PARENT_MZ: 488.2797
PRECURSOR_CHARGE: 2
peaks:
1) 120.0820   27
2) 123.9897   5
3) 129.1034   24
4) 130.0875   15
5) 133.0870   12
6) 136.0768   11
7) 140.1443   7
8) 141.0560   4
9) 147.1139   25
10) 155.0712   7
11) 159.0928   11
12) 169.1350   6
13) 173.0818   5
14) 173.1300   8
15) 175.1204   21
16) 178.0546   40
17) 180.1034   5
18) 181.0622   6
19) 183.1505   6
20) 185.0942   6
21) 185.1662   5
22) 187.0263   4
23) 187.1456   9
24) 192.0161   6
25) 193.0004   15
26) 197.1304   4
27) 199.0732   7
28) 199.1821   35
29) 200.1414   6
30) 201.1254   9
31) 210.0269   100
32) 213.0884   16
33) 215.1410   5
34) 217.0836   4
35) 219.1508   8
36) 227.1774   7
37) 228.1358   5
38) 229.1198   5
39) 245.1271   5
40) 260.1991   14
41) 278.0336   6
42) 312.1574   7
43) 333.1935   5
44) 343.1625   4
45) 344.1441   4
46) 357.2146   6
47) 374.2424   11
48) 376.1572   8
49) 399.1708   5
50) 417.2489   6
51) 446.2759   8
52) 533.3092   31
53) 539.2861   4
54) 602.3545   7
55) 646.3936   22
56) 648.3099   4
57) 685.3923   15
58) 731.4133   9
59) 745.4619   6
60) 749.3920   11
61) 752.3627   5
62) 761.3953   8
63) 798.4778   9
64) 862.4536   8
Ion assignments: {"129.1034": "y1-H2O", "130.0875": "y1-NH3", "147.1139": "y1", "199.1821": "a2", "227.1774": "b2", "260.1991": "y2", "357.2146": "y3-NH3", "374.2424": "y3", "602.3545": "y5", "685.3923": "y6-CH4SO", "749.3920": "y6", "798.4778": "y7-CH4SO"}
Likeliest peptide: LLM[+15.9949]DINLK
Confidence in the match: 99%
Molecular formula: C43H78N10O13S
Calculated mass: 974.5471 Da
Precursor mass error: -2.3 ppm
Explained intensity: 24%
Backbone bonds with an ion: 5 of 7
Observed mass: 974.545 Da
Order taken from the database: D4-I5

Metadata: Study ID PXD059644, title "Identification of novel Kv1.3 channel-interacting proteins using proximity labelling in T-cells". Organism: Homo sapiens. Proximity-labelling proteomics to find proteins interacting with the Kv1.3 potassium channel in Jurkat T cells. TurboID was fused to the N or C terminus of Kv1.3, or to a C-terminal fusion lacking the PDZ-binding motif, and stably expressed. Biotinylated proteins (streptavidin pull-down) and whole-cell proteomes were compared with untransduced control cells (n=3 per group). Digestion: trypsin. Mass spectrometer: Q Exactive. These are deconvoluted peaks, so an ion of higher charge, the precursor included, can appear at its 1+ m/z.